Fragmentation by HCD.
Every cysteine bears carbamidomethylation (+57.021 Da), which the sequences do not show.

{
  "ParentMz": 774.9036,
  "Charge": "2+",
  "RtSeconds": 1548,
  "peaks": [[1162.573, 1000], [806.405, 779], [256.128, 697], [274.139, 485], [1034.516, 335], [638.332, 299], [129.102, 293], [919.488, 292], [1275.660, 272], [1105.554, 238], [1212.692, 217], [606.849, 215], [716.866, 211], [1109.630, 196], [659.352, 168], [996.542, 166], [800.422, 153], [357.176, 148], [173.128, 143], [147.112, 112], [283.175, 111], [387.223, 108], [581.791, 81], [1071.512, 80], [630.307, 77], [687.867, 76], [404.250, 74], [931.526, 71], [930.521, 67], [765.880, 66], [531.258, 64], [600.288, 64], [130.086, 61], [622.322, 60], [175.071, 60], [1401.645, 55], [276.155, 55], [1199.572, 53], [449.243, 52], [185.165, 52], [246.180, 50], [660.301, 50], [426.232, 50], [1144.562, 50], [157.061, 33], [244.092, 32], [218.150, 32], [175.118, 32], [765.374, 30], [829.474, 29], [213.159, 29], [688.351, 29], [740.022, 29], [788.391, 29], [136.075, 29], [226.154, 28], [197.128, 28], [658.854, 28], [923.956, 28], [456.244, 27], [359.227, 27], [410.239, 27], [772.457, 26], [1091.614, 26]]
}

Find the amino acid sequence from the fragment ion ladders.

Given a precursor m/z of 774.9036 and a charge of 2+, the neutral mass equals 1547.793 Da.

The y ions, taken from the C-terminus, build up from water plus a proton (19.018):
y1 147.112: +128.094 = K
y2 276.155: +129.043 = E
y3 404.250: +128.095 = K
y5 622.322: +218.072 = maybe A + M(+15.99), or M + S; order not shown
y7 806.405: +184.083 = maybe P + S; order not shown
y8 919.488: +113.083 = L/I
y9 1034.516: +115.028 = D
y10 1105.554: +71.038 = A
y11 1162.573: +57.019 = G
y12 1275.660: +113.087 = L/I
Subtract the last y ion from the whole peptide (MH+): 273.14 = residues left unassigned

b ladder, starting at 1.007 for a proton, read from the N-terminus:
b2 175.071: +174.064 = a gap consistent with S + S
b3 274.139: +99.068 = V
b4 387.223: +113.084 = L/I
b? 630.307: +243.084 = maybe D + Q, or E + N, or G + W; order not shown

These singly charged ions give only part of the sequence: {174.064}VLGADL{184.083}{218.072}KEK. Leu and Ile weigh the same, so both are written L.

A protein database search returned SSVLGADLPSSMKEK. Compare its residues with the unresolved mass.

- SS: calculated 174.064, observed 174.064
- PS: calculated 184.085, observed 184.083
- SM: calculated 218.073, observed 218.072
Peptide mass: 1547.787 Da (calculated).

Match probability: 99%
Labelled peaks:
y1	147.112
y2	276.155
y3	404.250
y5	622.322
y7	806.405
y8	919.488
y9	1034.516
y10	1105.554
y11	1162.573
y11++	581.791
y12	1275.660
y12++	638.332
y13++	687.867
b2	175.071
b3	274.139
b4	387.223
b7	630.307
y1-H2O	129.102
y1-NH3	130.086
y7-H2O	788.391
y11-H2O	1144.562
b2-H2O	157.061
b3-H2O	256.128
b5-H2O	426.232
a4	359.227
VL-CO internal	185.165
VL internal	213.159
GAD internal	244.092
LGAD internal	357.176
PSSMK internal	531.258
PSSMKE internal	660.301